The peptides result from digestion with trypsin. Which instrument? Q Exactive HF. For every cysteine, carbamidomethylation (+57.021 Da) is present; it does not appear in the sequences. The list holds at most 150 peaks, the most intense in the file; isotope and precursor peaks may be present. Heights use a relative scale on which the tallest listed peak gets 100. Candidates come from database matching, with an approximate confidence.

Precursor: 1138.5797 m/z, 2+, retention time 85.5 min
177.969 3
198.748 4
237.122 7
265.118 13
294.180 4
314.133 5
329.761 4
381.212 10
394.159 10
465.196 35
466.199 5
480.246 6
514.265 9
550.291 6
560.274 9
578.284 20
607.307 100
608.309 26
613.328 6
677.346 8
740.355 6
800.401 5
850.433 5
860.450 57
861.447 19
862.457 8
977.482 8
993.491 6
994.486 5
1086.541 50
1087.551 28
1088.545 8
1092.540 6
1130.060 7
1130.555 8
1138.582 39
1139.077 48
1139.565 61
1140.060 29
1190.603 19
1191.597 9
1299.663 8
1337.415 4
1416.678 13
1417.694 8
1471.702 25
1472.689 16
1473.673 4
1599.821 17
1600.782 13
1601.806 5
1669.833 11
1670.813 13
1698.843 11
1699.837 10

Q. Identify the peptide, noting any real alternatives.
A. TYEAIVKGDNVPEPGVPESFK [99%]

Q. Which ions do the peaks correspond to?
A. 607.307 (y5), 860.450 (y8), 1086.541 (y10), 465.196 (b4), 1087.551 (y10 iso1), 608.309 (y5 iso1), 1471.702 (y14), 578.284 (b5), 1190.603 (b11), 861.447 (y8 iso1), 265.118 (b2), 1669.833 (b16), 394.159 (b3), 381.212 (y3), 1191.597 (b11 iso1), 560.274 (b5-H2O), 1299.663 (y12), 977.482 (b9), 677.346 (b6), 1130.555 (p-NH3++ iso1), 1088.545 (y10 iso2), 862.457 (y8 iso2), 1130.060 (p-NH3++), 237.122 (a2), 480.246 (internal-PEPGV), 466.199 (b4 iso1), 800.401 (y15++), 314.133 (internal-PES), 294.180 (y2)

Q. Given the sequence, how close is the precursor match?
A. By calculation the m/z is 1138.5759, which means an error of +3.3 ppm.

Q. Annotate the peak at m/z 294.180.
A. m/z 294.180 is assigned as y2, that is, the last 2 residues (FK), charge 1+.

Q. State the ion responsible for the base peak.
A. The peak at m/z 607.307 comes from y5, that is, the last 5 residues (PESFK), charge 1+.

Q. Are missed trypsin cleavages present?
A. Yes, 1: after K7.